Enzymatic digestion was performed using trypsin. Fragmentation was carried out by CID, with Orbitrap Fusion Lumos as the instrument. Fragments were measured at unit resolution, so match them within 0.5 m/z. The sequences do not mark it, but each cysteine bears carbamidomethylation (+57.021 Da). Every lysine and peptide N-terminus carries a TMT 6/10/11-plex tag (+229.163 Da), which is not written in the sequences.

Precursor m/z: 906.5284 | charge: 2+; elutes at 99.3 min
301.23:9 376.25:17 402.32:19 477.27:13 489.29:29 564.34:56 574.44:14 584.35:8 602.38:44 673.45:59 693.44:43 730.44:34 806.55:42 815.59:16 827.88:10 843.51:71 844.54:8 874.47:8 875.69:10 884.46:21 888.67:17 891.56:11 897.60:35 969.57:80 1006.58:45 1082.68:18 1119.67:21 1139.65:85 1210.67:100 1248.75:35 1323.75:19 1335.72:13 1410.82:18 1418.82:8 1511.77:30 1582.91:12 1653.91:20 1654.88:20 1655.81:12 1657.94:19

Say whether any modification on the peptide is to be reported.
No reportable modification.

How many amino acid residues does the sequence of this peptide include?
13 amino acid residues.

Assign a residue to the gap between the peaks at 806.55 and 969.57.
The distance between the peaks is 163.02, which fits the residue mass of tyrosine (Y), 163.06.

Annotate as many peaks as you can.
376.25 = y1+ +K, 477.27 = y2+ +T, 564.34 = y3+ +S, 693.44 = y4+ +E, 806.55 = y5+ +L, 969.57 = y6+ +Y, 1082.68 = y7+ +L, 1139.65 = y8+ +G, 1210.67 = y9+ +A, 1323.75 = y10+ +I, 1410.82 = y11+ +S, 1511.77 = y12+ +T, 301.23 = b1+ +A, 402.32 = b2+ +T, 489.29 = b3+ +S, 602.38 = b4+ +I, 673.45 = b5+ +A, 730.44 = b6+ +G, 843.51 = b7+ +L, 1006.58 = b8+ +Y, 1119.67 = b9+ +L, 1248.75 = b10+ +E, 1335.72 = b11+ +S, 584.35 = b4-H2O+, 1418.82 = b12-H2O+, 574.44 = a4+, 815.59 = a7+, 897.60 = p-H2O++, 844.54 = b7+ 13C

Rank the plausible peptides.
ATSIAGLYLESTK (99%)

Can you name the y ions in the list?
y1, y2, y3, y4, y5, y6, y7, y8, y9, y10, y11 and y12.

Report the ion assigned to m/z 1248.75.
m/z 1248.75: b10+, the first 10 residues (ATSIAGLYLE), charge 1+.

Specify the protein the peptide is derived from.
Isoform 3 of Dystonin (DST, Q03001-3), residues 2136 to 2148.

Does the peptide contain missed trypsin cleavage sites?
No site was missed.